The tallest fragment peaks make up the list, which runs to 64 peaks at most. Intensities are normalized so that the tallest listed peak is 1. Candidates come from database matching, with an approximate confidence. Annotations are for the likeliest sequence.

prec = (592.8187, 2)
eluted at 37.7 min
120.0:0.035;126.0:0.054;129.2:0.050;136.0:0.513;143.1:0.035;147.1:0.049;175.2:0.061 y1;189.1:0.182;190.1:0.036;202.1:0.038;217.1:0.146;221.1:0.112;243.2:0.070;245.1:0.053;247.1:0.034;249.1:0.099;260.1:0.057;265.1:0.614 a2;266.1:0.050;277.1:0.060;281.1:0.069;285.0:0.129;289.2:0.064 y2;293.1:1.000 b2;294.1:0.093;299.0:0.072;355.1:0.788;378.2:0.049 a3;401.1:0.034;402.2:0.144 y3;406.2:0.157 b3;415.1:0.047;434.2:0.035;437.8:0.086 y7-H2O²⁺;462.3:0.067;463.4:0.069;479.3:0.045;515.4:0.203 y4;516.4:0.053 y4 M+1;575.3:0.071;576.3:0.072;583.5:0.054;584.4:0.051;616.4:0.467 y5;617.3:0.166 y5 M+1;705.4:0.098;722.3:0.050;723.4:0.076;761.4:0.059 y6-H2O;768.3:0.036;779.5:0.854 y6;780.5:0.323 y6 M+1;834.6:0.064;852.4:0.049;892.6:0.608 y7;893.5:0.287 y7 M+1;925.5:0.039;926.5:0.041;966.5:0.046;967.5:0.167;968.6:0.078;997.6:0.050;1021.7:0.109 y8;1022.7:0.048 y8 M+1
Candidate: YEIYTIINR, probability 0.99
Molecular formula: C55H85N13O16
Mass error: -0.7 ppm
Backbone bonds with an ion: 8 of 8
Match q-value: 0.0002
From protein: ABC transporter related (Ccel_1986, B8I3J1)
Residues: 444-452
Precursor neutral mass: 1183.623 Da
Order taken from the database: none

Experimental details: Sample conditions: organism: Ruminiclostridium cellulolyticum + Desulfovibrio vulgaris + Methanospirillum hungatei + Methanosaeta concilii; strain: H10 + Hildenborough + JF-1 + GP6; material: cells (quad-culture cell pellet); medium: modified VM medium with 10 g/L cellulose. Proteins were cut into peptides with trypsin. Acquisition details: instrument LTQ Orbitrap Elite, fragmentation HCD. Expect fragment mass errors of up to 0.5 m/z.